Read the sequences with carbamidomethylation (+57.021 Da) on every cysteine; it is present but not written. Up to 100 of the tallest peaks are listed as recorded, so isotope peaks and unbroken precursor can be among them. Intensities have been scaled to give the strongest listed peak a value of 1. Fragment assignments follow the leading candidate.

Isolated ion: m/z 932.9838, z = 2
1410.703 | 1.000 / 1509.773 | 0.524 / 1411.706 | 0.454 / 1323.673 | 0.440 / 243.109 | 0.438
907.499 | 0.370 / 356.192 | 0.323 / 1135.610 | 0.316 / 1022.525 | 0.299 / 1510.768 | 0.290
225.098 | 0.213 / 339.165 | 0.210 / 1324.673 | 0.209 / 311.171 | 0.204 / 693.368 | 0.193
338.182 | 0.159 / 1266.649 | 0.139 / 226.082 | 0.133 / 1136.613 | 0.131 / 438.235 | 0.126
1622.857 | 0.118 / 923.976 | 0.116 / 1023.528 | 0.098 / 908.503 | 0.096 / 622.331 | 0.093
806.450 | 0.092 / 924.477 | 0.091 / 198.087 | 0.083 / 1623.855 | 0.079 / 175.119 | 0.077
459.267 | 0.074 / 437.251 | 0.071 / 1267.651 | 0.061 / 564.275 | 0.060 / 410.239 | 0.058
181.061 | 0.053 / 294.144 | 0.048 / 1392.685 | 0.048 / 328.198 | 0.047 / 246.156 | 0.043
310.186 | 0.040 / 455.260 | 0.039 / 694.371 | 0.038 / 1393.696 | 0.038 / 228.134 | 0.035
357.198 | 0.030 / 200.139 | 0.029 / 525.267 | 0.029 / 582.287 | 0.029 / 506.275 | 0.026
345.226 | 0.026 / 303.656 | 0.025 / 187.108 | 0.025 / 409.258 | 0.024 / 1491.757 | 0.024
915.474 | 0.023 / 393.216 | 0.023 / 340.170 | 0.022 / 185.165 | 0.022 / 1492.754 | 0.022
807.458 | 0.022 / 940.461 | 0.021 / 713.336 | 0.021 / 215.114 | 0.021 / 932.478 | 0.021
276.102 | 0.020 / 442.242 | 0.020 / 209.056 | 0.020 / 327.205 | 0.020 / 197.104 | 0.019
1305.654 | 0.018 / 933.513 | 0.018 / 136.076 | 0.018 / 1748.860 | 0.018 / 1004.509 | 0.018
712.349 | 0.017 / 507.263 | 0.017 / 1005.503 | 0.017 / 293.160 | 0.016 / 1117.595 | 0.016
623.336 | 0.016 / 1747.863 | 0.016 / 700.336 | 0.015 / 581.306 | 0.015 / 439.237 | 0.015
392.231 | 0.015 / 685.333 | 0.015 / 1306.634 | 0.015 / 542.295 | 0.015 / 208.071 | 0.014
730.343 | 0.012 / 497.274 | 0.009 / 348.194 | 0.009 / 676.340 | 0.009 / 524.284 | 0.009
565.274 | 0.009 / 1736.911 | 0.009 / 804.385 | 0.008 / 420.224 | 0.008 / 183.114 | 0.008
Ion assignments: [(1410.703, "y13"), (1509.773, "y14"), (1411.706, "y13 M+1"), (1323.673, "y12"), (243.109, "b2"), (907.499, "y8"), (356.192, "b3"), (1135.610, "y10"), (1022.525, "y9"), (1510.768, "y14 M+1"), (225.098, "b2-H2O"), (339.165, "b3-NH3"), (1324.673, "y12 M+1"), (693.368, "y6"), (338.182, "b3-H2O"), (1266.649, "y11"), (226.082, "b2-NH3"), (1136.613, "y10 M+1"), (438.235, "b4-NH3"), (1622.857, "y15"), (923.976, "parent-H2O++"), (1023.528, "y9 M+1"), (908.503, "y8 M+1"), (622.331, "y5"), (806.450, "y7"), (924.477, "parent-H2O++ M+1"), (1623.855, "y15 M+1"), (175.119, "y1"), (459.267, "y4"), (437.251, "b4-H2O"), (1267.651, "y11 M+1"), (1392.685, "y13-H2O"), (328.198, "a3"), (246.156, "y2"), (455.260, "b4"), (694.371, "y6 M+1"), (1393.696, "y13-H2O M+1"), (228.134, "int NI"), (357.198, "b3 M+1"), (200.139, "int NI-CO"), (525.267, "b5-NH3"), (582.287, "b6-NH3"), (345.226, "y3"), (187.108, "int VS"), (1491.757, "y14-H2O"), (340.170, "b3-NH3 M+1"), (1492.754, "y14-H2O M+1"), (807.458, "y7 M+1"), (940.461, "b9-H2O"), (215.114, "a2"), (276.102, "int SGM"), (442.242, "y4-NH3"), (327.205, "int NIV"), (1305.654, "y12-H2O"), (136.076, "immonium Y"), (1004.509, "y9-H2O"), (712.349, "b7-H2O"), (1117.595, "y10-H2O"), (623.336, "y5 M+1"), (581.306, "b6-H2O"), (439.237, "b4-NH3 M+1"), (1306.634, "y12-NH3"), (542.295, "b5"), (348.194, "int IAY"), (676.340, "y6-NH3"), (524.284, "b5-H2O"), (1736.911, "y16")]
Ranked matches:
1. QNIVSGMLDTIAYNVAR: confident, 99%
PTMs: none
Formula: C80H133N23O26S
Precursor mass error: +0.9 ppm
Bond coverage: 16 of 16
Source protein: Phenylalanine--tRNA ligase beta subunit (pheT, Q8CWX2)
Organism: Streptococcus mutans
Precursor neutral mass: 1863.953 Da

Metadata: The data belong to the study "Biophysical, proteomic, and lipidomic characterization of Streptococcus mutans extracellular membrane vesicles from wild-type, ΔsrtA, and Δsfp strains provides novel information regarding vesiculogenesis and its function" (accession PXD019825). Derived from Streptococcus mutans serotype C. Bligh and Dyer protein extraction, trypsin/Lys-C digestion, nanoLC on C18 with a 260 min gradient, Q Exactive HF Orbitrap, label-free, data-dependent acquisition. Recorded for this sample: material: cytoplasmic membrane; medium: Terleckyj defined medium; genotype: wild type. Proteins were cut into peptides with trypsin. MS used: Q Exactive HF.